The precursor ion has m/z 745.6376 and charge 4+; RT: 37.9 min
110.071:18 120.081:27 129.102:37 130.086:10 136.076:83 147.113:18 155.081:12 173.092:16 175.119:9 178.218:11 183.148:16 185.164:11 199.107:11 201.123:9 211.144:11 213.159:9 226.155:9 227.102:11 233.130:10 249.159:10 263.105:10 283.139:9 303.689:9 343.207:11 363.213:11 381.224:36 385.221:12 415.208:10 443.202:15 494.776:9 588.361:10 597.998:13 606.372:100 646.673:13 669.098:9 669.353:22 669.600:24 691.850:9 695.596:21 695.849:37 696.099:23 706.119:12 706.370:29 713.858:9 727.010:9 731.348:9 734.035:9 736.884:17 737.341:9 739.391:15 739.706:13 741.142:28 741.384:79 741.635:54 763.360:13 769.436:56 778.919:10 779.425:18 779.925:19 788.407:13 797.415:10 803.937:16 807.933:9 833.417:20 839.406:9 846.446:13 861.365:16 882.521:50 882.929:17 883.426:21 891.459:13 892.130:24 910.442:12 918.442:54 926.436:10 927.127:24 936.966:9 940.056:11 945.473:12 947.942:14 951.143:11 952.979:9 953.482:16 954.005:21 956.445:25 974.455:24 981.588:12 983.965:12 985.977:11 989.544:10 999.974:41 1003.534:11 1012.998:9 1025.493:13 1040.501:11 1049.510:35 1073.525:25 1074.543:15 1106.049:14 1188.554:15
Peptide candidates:
1. SAFHSTETIVDGKLYDAYVLYPKPHK	99%
Monoisotopic mass: 2978.5178 Da
Intensity explained: 62%
Precursor neutral mass: 2978.521 Da
Peak labels: y5 at 606.372; imm. Y at 136.076; precursor-NH3++++ at 741.384; y6 at 769.436; precursor-NH3++++ M+1 at 741.635; b17++ at 918.442; y7 at 882.521; b18++ at 999.974; y1-H2O at 129.102; y3 at 381.224; b19++ at 1049.510; y24++++ M+1 at 706.370; precursor-H2O++++ at 741.142; imm. F at 120.081; b10 at 1073.525; b9-H2O at 956.445; b9 at 974.455; y23++++ M+1 at 669.600; y23+++ at 892.130; y23++++ at 669.353; b16++ M+1 at 883.426; y16++ at 954.005; y1 at 147.113; imm. H at 110.071; b16++ at 882.929; y13++ at 803.937; b8 at 861.365; b11 at 1188.554; b4 at 443.202; b20++ at 1106.049; y15+++ at 597.998; y22+++ at 846.446; y6++ at 385.221; y8 at 981.588; y24++++ at 706.119; y3-H2O at 363.213; y17++ at 1003.534; internal-IV-CO at 185.164; b19-H2O++ at 1040.501; y1-NH3 at 130.086; a4 at 415.208; y5++ at 303.689; internal-PK at 226.155; internal-IV at 213.159

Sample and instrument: Conditions of this sample: run type: standard. Dissociation method: HCD. Sample: chemically synthesised peptides.